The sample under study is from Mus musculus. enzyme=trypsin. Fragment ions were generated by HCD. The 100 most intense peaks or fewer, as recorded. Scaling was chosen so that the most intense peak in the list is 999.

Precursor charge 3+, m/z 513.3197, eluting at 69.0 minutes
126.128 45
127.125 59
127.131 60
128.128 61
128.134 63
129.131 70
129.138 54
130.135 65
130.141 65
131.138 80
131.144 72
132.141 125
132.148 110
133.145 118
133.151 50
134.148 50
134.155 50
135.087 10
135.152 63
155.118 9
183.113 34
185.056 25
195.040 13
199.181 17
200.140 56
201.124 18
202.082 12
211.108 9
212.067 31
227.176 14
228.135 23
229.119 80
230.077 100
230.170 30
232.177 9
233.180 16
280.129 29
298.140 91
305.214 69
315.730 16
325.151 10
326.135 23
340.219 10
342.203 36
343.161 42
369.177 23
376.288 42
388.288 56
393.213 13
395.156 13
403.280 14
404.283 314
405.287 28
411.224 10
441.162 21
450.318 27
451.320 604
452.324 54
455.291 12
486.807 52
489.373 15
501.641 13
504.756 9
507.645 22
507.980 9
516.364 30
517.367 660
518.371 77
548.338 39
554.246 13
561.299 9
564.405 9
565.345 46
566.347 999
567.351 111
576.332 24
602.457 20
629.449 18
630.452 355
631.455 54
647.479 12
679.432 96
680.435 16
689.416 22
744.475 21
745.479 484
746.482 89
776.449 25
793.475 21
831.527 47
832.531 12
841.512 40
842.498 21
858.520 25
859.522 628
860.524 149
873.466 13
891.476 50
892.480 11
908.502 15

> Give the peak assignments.
126.128 reporter, 127.125 reporter, 127.131 reporter, 128.128 reporter, 128.134 reporter, 129.131 reporter, 129.138 reporter, 130.135 reporter, 130.141 reporter, 131.138 reporter, 131.144 reporter, 132.141 reporter, 132.148 reporter, 133.145 reporter, 133.151 reporter, 134.148 reporter, 134.155 reporter, 135.152 reporter, 199.181 int. LL-CO, 200.140 int. NL-CO, 201.124 int. LD-CO, 202.082 int. DN-CO, 227.176 int. LL, 228.135 int. NL, 229.119 int. LD, 230.077 int. DN, 305.214 intact tag, 340.219 y3++, 342.203 int. LLD, 343.161 int. LDN, 376.288 a1, 404.283 b1, 405.287 b1 M+1, 451.320 y1, 452.324 y1 M+1, 489.373 a2, 507.645 prec-NH3+++, 507.980 prec-NH3+++ M+1, 517.367 b2, 518.371 b2 M+1, 548.338 y2-H2O, 566.347 y2, 567.351 y2 M+1, 602.457 a3, 630.452 b3, 631.455 b3 M+1, 679.432 y3, 680.435 y3 M+1, 745.479 b4, 746.482 b4 M+1, 776.449 y4-NH3, 793.475 y4, 831.527 a5, 832.531 a5 M+1, 841.512 b5-H2O, 842.498 b5-NH3, 859.522 b5, 860.524 b5 M+1, 891.476 y5-NH3, 892.480 y5-NH3 M+1, 908.502 y5

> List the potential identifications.
- (tmtpro)-VLLDNLDK(tmtpro) [99%]

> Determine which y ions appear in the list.
y1, y2, y3, y4 and y5.

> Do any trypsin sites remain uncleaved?
It has none.

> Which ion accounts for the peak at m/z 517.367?
The ion b2 gives the peak at m/z 517.367; it corresponds to the first 2 residues (VL), charge 1+.

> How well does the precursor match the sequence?
Calculated m/z: 513.3197; error: 0.0 ppm.